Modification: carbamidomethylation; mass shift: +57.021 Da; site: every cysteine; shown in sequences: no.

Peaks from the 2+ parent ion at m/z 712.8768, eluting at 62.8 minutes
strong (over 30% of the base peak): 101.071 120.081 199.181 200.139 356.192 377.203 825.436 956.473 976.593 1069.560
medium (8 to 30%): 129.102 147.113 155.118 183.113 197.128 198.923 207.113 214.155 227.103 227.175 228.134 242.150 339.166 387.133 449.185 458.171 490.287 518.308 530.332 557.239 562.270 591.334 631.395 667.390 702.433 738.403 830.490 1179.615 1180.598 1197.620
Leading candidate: NLQIMSFTITEK
ID confidence: near certain, 99%
Precursor mass error: +0.7 ppm
Intensity explained: 63%
Bonds covered: 9 of 11
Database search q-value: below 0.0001
Observed mass: 1423.739 Da
Order not fixed by the main ion series: N1-L2, T10-E11
Annotation:
- y8, 956.47
- a2, 200.14
- y7, 825.44
- y9, 1069.56
- b3, 356.19
- Imm-Q, 101.07
- y3, 377.20
- Imm-F, 120.08
- y5, 591.33
- y6, 738.40
- b2, 228.13
- y10-H2O, 1179.62
- y10, 1197.62
- y10-NH3, 1180.60
- y1, 147.11
- int. LQ, 242.15
- y4, 490.29
- y1-H2O, 129.10
- b3-NH3, 339.17
- int. LQ-CO, 214.16

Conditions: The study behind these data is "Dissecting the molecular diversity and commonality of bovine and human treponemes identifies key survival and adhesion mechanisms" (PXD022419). Sample conditions: organism: Treponema phagedenis; material: cell pellet. Peptides were produced with trypsin as the protease. Mass spectrometer: Q Exactive.